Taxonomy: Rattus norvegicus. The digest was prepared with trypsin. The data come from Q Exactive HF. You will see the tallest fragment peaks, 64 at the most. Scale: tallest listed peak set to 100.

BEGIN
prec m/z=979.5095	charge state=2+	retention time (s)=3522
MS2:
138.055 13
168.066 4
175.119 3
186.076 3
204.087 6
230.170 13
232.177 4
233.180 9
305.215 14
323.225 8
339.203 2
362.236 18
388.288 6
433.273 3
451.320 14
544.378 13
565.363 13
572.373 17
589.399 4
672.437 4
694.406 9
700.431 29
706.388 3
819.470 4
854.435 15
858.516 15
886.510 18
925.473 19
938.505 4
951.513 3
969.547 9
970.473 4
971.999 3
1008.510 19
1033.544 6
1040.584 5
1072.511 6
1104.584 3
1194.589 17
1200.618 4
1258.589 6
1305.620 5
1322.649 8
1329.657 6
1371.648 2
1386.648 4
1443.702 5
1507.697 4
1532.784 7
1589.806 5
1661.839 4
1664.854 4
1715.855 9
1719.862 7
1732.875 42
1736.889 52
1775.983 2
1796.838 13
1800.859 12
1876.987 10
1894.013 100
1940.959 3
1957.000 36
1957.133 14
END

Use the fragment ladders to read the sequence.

Precursor record: m/z 979.5095 | charge 2+ | neutral mass 1957.004 Da.

In the y series, reading runs from the C-terminus and begins at water plus a proton (19.018):
y1 451.320: +432.302 = K(+304.21)
y2 565.363: +114.043 = N
y3 694.406: +129.043 = E
y4 854.435: +160.029 = C(+57.02)
y5 925.473: +71.038 = A
y6 1072.511: +147.038 = M(+15.99)
y7 1258.589: +186.078 = W
y8 1386.648: +128.059 = Q
MH+ - last y ion: 571.36 = a gap (residues unknown)

b series, reading in from the N-terminus, initial value a proton (1.007):
b1 362.236: +361.229 = G with the terminal +304.21
b3 572.373: +210.137 = possibly L/I + P (order not shown)
b4 700.431: +128.058 = Q
b5 886.510: +186.079 = W
b6 1033.544: +147.034 = M(+15.99)
b7 1104.584: +71.040 = A
b? 1507.697: +403.113 = a gap (residues unknown)
End of the b ladder to MH+ - H2O: 432.30 = K(+304.21)

Putting the steps together: [+304.2071]-G[210.137 Da]QWM[+15.9949]AC[+57.0215]ENK[+304.2071]. This is not a full sequence.

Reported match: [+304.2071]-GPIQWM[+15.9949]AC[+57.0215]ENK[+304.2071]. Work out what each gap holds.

- PI: calculated 210.137, observed 210.137
The whole peptide comes to 1957.005 Da, against 1957.004 measured.

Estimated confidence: 99%
Annotated peaks: 305.215 intact tag, 339.203 internal PIQ, 362.236 b1+, 451.320 y1+, 544.378 a3+, 565.363 y2+, 572.373 b3+, 672.437 a4+, 694.406 y3+, 700.431 b4+, 854.435 y4+, 858.516 a5+, 886.510 b5+, 925.473 y5+, 969.547 b6-CH4SO+, 1008.510 y6-CH4SO+, 1033.544 b6+, 1040.584 b7-CH4SO+, 1072.511 y6+, 1104.584 b7+, 1194.589 y7-CH4SO+, 1200.618 b8-CH4SO+, 1258.589 y7+, 1322.649 y8-CH4SO+, 1329.657 b9-CH4SO+, 1386.648 y8+, 1443.702 b10-CH4SO+, 1507.697 b10+, 1532.784 y10-CH4SO+